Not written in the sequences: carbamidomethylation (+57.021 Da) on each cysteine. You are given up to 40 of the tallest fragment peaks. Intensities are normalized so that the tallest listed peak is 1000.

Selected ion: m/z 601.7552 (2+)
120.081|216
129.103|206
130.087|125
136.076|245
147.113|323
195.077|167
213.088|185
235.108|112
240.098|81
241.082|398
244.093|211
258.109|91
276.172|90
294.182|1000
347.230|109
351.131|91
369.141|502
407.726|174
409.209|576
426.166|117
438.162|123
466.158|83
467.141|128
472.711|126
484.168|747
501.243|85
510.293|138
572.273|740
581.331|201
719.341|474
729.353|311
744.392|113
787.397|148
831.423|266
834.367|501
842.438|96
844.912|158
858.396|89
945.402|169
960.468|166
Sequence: [Gln->pyro-Glu]-QEQDFYDFK
Reliability: 0.99
Modifications: cyclisation to pyroglutamate on the N-terminus | Mass error: +2.6 ppm | Share of listed intensity explained: 75% | Cleavages seen: 7 of 8 | Order not shown by the fragments: Q1-E2
Peak assignments: 147.113 [y_1+]; 294.182 [y_2+]; 409.209 [y_3+]; 572.273 [y_4+]; 719.341 [y_5+]; 834.367 [y_6+]; 241.082 [b_2+]; 369.141 [b_3+]; 484.168 [b_4+]; 129.103 [y_1-H2O+]; 130.087 [y_1-NH3+]; 276.172 [y_2-H2O+]; 945.402 [y_7-NH3+]; 472.711 [y_7-H2O++]; 351.131 [b_3-H2O+]; 466.158 [b_4-H2O+]; 467.141 [b_4-NH3+]; 213.088 [a_2+]; 240.098 [internal EQ-H2O]; 244.093 [internal QD]; 258.109 [internal EQ]; 426.166 [internal DFY]; 120.081 [F immonium]; 136.076 [Y immonium]

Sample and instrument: The biological source of the sample is Homo sapiens. Precursors were fragmented using HCD.